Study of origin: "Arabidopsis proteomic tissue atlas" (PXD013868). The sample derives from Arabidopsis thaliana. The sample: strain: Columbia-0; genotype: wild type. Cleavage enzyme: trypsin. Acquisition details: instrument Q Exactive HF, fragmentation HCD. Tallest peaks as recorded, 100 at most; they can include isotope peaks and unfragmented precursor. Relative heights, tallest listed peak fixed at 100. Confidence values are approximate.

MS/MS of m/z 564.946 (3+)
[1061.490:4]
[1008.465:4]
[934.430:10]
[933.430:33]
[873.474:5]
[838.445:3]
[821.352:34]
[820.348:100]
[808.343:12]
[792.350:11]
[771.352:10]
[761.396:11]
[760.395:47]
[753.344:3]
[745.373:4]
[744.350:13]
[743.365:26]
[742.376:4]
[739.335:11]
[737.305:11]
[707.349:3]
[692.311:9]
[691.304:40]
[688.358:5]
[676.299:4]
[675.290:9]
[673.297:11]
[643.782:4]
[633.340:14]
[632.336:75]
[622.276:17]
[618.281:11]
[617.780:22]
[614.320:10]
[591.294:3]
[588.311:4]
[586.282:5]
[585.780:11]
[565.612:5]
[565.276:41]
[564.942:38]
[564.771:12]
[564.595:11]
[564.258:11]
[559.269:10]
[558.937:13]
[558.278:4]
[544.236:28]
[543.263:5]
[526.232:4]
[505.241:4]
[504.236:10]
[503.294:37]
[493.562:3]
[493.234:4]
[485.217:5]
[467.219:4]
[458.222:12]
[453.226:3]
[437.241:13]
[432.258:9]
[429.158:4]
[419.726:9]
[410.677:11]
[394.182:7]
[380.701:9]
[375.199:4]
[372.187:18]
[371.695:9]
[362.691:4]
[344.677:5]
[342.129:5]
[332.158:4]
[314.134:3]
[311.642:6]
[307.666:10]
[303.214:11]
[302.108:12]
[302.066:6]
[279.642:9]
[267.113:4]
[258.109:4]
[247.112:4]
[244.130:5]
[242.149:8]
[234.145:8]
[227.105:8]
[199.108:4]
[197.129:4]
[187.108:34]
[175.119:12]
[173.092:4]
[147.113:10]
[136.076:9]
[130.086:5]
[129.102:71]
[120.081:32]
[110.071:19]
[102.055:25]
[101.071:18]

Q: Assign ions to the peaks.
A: y1 +K = 147.113 | y2 +R = 303.214 | y3 +E = 432.258 | y4 +A = 503.294 | y5 +E = 632.336 | y6 +Q = 760.395 | y6++ = 380.701 | y7 +L = 873.474 | y7++ = 437.241 | b4 = 544.236 | b5 +F = 691.304 | b6 +E = 820.348 | b6++ = 410.677 | b7 +L = 933.430 | b7++ = 467.219 | b8 +Q = 1061.490 | y1-H2O = 129.102 | y1-NH3 = 130.086 | y5-H2O = 614.320 | y5-H2O++ = 307.666 | y6-NH3 = 743.365 | y6-H2O++ = 371.695 | y6-NH3++ = 372.187 | b5-H2O = 673.297 | a1 = 102.055 | a6 = 792.350 | p-H2O+++ = 558.937 | p+++ = 564.942 | int(LQ) = 242.149 | int(QE) = 258.109 | imm Q = 101.071 | imm F = 120.081 | p-H2O+++ 13C = 559.269 | p+++ 13C = 565.276 | p+++ 13C2 = 565.612 | y5 13C = 633.340 | b5 13C = 692.311 | y6 13C = 761.396 | b6 13C = 821.352 | b7 13C = 934.430

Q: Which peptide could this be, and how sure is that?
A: EREEFELQEAERK
Conf.: 99%
Looks chimeric with: DVKDPESIADHM[Oxidation]YR, charge 3, m/z 564.59; its peaks: y1 = 175.119 | b4 = 458.222 | y3 = 485.217 | y4 = 622.276 | y5 = 737.305 | b7 = 771.352 | y6 = 808.343